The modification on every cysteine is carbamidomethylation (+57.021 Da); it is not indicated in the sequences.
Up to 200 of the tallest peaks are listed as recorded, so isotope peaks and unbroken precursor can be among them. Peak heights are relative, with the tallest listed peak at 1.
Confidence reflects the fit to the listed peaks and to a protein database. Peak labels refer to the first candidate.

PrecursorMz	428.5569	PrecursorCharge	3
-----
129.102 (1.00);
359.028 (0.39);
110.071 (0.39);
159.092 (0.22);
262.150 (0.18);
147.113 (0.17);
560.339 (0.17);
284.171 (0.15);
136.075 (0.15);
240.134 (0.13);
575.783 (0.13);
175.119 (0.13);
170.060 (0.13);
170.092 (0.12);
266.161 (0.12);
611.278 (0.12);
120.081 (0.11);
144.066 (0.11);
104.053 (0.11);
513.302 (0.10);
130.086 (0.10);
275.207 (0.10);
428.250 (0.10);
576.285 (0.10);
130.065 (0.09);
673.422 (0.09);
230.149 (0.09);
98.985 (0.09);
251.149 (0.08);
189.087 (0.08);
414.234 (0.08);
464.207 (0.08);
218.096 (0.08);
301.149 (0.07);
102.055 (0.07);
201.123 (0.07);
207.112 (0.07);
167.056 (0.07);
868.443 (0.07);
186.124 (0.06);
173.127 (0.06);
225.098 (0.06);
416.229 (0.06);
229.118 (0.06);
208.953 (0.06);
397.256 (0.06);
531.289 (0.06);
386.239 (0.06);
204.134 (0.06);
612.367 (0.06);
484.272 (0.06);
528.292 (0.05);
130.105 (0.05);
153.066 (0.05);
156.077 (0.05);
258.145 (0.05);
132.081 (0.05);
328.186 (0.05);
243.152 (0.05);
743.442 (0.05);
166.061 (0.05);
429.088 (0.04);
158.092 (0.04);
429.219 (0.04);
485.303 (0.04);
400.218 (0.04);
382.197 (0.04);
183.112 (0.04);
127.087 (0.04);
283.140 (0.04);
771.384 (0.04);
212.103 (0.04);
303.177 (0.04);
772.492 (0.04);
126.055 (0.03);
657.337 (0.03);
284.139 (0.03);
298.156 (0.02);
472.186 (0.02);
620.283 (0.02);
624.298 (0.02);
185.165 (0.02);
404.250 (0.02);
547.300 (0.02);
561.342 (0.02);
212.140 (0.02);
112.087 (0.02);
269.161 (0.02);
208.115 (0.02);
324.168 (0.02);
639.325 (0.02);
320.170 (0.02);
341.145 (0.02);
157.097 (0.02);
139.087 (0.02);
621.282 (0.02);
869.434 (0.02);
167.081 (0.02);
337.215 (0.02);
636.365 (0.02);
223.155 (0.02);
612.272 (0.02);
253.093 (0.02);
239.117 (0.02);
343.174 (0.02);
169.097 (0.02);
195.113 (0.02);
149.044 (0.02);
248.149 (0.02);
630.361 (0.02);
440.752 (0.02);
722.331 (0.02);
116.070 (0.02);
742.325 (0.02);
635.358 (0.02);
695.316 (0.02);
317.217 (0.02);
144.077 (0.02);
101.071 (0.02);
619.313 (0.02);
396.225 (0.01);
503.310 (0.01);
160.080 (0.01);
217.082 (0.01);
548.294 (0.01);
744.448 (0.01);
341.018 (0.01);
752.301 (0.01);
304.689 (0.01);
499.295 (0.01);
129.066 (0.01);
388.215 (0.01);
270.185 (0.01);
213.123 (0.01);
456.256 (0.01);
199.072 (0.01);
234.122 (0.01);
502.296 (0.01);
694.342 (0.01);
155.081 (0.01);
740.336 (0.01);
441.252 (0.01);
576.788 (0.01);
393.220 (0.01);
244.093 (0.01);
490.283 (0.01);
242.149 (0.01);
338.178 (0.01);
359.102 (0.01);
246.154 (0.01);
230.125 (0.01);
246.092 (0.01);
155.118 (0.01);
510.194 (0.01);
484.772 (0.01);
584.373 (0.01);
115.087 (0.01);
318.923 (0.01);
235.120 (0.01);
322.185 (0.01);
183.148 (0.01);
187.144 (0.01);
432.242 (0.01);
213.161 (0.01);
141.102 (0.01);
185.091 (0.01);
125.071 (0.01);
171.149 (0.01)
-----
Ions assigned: 147.113 y1; 284.171 y2; 397.256 y3; 528.292 y4; 657.337 y5; 771.384 y6; 230.149 b2; 416.229 b3; 129.102 y1-18; 130.086 y1-17; 266.161 y2-18; 639.325 y5-18; 320.170 y5-18(2+); 212.140 b2-18; 213.123 b2-17; 341.145 internal PNE; 472.186 internal PNEM; 722.331 internal PNEMIH; 102.055 immonium E; 104.053 immonium M; 110.071 immonium H; 159.092 immonium W; 130.105 y1-18 13C
Likeliest peptide: TKWPNEMIHK
Match confidence: near certain
Mods: none | Theoretical neutral mass: 1282.6492 Da | Share of listed intensity explained: 32% | Backbone bonds with an ion: 8 of 9 | Organism: Dreissena polymorpha | Neutral mass: 1282.649 Da | Order not fixed by the main ion series: T1-K2

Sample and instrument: Derived from Dreissena polymorpha. Enzymatic digestion was performed using trypsin. Acquired on Q Exactive.